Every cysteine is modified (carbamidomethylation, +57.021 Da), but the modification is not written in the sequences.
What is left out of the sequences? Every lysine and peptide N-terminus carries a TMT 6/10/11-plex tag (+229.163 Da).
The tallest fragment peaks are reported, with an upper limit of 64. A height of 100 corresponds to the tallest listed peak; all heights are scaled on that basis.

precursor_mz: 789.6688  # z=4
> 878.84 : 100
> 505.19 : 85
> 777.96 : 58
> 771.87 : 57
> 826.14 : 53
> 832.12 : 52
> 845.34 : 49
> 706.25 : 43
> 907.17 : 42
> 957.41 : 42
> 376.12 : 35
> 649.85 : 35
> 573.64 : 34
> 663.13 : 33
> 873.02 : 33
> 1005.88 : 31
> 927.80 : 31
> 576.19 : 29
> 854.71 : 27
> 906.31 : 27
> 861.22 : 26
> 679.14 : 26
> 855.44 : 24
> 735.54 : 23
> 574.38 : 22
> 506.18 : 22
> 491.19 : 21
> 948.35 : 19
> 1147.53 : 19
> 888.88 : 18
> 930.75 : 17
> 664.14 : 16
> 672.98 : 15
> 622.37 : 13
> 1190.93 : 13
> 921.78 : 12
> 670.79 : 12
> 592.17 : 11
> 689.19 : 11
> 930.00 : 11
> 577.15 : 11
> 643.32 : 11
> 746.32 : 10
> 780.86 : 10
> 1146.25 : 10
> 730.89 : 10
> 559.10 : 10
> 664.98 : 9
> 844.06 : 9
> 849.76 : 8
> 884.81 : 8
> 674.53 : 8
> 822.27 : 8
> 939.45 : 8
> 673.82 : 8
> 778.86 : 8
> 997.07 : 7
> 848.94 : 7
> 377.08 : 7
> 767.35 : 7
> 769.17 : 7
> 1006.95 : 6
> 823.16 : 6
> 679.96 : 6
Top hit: SLEPCDNTPIIDNITPVVDGISAEK
Confidence in the match: 0.99
PTMs: only the fixed ones
Molecular formula: C131[13C]8H229N31[15N]2O47S
Calculated mass: 3154.6473 Da
Mass error: -0.4 ppm
Stretches of unproven order: S1-I11, D12-N13, T15-V18, D19-G20
Assignments: 376.12: y1, 377.08: y1 iso1, 505.19: y2, 506.18: y2 iso1, 573.64: y9^2+ or b8^2+, 576.19: y3, 577.15: y3 iso1, 622.37: y10^2+ or b9^2+, 663.13: y4, 664.14: y4 iso1, 672.98: y11^2+, 844.06: y14^2+, 849.76: b13^2+, 906.31: b14^2+, 948.35: y7, 957.41: y16^2+ or b15^2+, 1005.88: y17^2+ or b16^2+, 1146.25: b8 or y9, 1190.93: b20^2+

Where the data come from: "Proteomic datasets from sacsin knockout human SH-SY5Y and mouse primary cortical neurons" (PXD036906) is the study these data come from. Derived from Mus musculus. Digestion of the proteins employed trypsin. Fragmented using CID. Fragment m/z values are accurate only to about 0.5.